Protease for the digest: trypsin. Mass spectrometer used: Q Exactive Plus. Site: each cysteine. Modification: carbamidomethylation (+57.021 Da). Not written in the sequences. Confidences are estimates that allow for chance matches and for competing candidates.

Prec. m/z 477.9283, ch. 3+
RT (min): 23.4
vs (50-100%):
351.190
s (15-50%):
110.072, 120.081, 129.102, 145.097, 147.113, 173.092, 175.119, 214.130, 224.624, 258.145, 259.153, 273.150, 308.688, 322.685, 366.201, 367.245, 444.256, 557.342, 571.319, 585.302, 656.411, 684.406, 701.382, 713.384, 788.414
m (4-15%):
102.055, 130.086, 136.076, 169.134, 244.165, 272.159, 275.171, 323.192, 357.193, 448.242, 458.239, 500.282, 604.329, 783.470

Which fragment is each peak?
- y1, 147.11
- y2, 275.17
- y4(2+), 259.15
- y5, 604.33
- y6, 701.38
- y7, 788.41
- b2, 214.13
- b3, 351.19
- b4, 448.24
- b4(2+), 224.62
- b5(2+), 273.15
- b6(2+), 322.69
- b7(2+), 366.20
- b9(2+), 458.24
- y1-H2O, 129.10
- y1-NH3, 130.09
- y2-NH3, 258.15
- b7-H2O, 713.38
- b7-H2O(2+), 357.19
- a3, 323.19
- imm. E, 102.06
- imm. H, 110.07

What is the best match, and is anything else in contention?
GRHPPVSPSLEQK
Confidence in the match: secure

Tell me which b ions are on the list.
b2, b3, b4, b5, b6, b7 and b9.